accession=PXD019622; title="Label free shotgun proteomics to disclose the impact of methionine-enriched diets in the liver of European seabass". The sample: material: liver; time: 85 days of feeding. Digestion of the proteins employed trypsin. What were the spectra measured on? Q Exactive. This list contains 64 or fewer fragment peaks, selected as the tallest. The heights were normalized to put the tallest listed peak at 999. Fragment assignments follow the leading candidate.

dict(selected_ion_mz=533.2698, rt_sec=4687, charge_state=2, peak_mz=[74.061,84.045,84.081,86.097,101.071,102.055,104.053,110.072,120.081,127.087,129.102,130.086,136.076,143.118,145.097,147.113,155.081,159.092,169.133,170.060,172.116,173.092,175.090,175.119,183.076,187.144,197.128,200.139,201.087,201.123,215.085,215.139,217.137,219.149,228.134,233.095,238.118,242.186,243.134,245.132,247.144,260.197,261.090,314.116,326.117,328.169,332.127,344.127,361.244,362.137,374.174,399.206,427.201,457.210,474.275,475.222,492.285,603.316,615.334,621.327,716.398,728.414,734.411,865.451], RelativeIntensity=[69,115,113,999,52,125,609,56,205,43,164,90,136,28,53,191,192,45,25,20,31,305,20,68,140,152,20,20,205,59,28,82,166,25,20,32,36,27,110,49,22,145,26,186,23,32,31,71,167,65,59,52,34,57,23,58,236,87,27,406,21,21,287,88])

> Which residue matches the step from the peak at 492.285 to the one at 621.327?
Between the peaks lies a gap of 129.042, matching glutamate (E), for which the residue mass is 129.043.

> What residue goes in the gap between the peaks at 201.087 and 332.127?
The spacing of 131.040 matches methionine (M), whose residue mass is 131.040.

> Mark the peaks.
immonium T at 74.061, immonium E-H2O at 84.045, immonium K-NH3 at 84.081, immonium L/I at 86.097, a1+ at 102.055, immonium M at 104.053, y1-H2O+ at 129.102, y1-NH3+ at 130.086, y1+ at 147.113, a2+ at 173.092, b2-H2O+ at 183.076, int(TL-CO) at 187.144, int(TL-H2O) at 197.128, b2+ at 201.087, int(MT-H2O) at 215.085, int(TL) at 215.139, int(ML-CO) at 217.137, int(MT) at 233.095, y2-H2O+ at 242.186, int(LE) at 243.134, int(ML) at 245.132, y2+ at 260.197, int(EM) at 261.090, b3-H2O+ at 314.116, b3+ at 332.127, int(EMT-H2O) at 344.127, y3+ at 361.244, int(EMT) at 362.137, int(MLE) at 374.174, b4-H2O+ at 427.201, y4-H2O+ at 474.275, int(LEMT) at 475.222, y4+ at 492.285, y5-H2O+ at 603.316, y5+ at 621.327, y6-H2O+ at 716.398, y6+ at 734.411, y7+ at 865.451

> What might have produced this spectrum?
#1 EAMLEMTLK [99%]

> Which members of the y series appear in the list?
y1, y2, y3, y4, y5, y6 and y7.

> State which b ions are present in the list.
b2 and b3.